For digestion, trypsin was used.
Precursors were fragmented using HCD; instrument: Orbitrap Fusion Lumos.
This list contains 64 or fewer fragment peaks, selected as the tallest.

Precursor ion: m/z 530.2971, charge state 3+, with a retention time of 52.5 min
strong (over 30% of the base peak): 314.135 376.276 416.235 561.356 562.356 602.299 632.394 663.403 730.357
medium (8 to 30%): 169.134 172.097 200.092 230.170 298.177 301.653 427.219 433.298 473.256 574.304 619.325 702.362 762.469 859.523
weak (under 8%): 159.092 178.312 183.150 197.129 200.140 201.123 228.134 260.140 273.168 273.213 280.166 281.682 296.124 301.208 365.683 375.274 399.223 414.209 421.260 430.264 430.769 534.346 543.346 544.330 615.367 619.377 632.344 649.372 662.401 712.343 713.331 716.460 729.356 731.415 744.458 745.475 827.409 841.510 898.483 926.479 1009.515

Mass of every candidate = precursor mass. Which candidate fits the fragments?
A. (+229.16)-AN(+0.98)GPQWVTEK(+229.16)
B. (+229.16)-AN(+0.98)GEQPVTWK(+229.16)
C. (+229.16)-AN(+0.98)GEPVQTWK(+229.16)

B, namely (+229.16)-AN(+0.98)GEQPVTWK(+229.16). Match counts for b and y ions: 4 for A, 14 for B and 9 for C.

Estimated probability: 0.99
Identified fragments:
* 730.357 = b5
* 663.403 = y3
* 376.276 = y1
* 562.356 = y2
* 602.299 = b4
* 416.235 = b2
* 169.134 = PV-CO internal
* 473.256 = b3
* 230.170 = cleaved tag
* 702.362 = a5
* 859.523 = y5
* 762.469 = y4
* 574.304 = a4
* 298.177 = PVT internal
* 197.129 = PV internal
* 273.168 = y2-NH3^2+
* 301.208 = b1
* 159.092 = immonium W
* 713.331 = b5-NH3
* 421.260 = y5-H2O^2+
* 926.479 = b7
* 201.123 = VT internal
* 280.166 = PVT-H2O internal
* 1009.515 = b8-H2O
* 898.483 = a7
* 841.510 = y5-H2O
* 430.769 = y5^2+ 13C
* 744.458 = y4-H2O
* 712.343 = b5-H2O
* 430.264 = y5^2+
* 281.682 = y2^2+
* 827.409 = b6
* 273.213 = a1